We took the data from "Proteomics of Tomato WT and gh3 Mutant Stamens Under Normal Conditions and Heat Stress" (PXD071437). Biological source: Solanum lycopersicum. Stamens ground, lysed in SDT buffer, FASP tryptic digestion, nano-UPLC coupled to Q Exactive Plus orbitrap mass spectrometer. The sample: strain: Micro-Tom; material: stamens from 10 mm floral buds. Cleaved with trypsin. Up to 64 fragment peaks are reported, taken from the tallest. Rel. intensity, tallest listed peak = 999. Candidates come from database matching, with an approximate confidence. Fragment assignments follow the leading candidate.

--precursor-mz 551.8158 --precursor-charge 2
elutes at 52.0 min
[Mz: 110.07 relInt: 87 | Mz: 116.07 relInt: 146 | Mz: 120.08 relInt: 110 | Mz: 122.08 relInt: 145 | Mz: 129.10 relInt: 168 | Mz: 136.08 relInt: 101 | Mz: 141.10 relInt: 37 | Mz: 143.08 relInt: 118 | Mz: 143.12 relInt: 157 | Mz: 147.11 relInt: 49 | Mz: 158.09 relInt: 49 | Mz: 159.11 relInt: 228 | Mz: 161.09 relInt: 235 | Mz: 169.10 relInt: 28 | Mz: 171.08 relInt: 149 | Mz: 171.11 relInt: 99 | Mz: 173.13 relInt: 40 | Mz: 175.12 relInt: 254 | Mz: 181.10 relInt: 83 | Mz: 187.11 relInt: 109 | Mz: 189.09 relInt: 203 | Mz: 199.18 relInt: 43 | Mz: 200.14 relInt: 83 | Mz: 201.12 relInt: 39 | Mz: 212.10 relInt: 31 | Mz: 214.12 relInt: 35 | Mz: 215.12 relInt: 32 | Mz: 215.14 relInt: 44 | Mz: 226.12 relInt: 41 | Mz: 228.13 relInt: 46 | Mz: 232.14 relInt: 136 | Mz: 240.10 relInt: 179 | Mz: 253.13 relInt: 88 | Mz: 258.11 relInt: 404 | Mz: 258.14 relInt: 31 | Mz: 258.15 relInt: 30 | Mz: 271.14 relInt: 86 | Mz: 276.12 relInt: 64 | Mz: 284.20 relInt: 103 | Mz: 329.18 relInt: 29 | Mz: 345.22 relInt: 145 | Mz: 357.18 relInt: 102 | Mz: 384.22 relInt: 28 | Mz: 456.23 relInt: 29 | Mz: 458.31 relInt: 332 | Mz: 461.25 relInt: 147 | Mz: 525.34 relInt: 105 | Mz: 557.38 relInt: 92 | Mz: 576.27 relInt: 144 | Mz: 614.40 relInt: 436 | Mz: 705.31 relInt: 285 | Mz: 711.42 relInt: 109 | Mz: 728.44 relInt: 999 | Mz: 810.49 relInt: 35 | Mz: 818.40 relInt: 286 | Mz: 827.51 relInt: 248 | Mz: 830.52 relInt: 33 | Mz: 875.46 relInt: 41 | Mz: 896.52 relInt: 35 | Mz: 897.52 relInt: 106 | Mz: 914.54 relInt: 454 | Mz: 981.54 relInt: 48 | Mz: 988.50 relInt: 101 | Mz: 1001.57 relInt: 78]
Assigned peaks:
y1-NH3: 158.09
internal SV-CO: 159.11
a2: 161.09
internal SV-H2O: 169.10
b2-H2O: 171.08
y1: 175.12
internal SV: 187.11
b2: 189.09
internal VN: 214.12
y2-NH3: 215.12
y2: 232.14
b3-H2O: 258.11
internal VNG: 271.14
b3: 276.12
y3: 345.22
b4-H2O: 357.18
internal NGVL: 384.22
y4: 458.31
y5: 557.38
y6: 614.40
y7-NH3: 711.42
y7: 728.44
y8-NH3: 810.49
y8: 827.51
y9-NH3: 897.52
y9: 914.54
y10: 1001.57
Best candidate: TSSVNGVLLGR
Estimated confidence: 99%
Mass error: +2.6 ppm; Explained intensity: 60%; From protein: MPN domain-containing protein (LOC101268196, A0A3Q7H4R2); Organism: Solanum lycopersicum; Measured neutral mass: 1101.617 Da; Residues the ladder does not order: none
Probably co-isolated: LGIIEDATNR, charge 2, m/z 551.30; its peaks: b2 171.11, b3 284.20, y4 461.25, y7 818.40, y9 988.50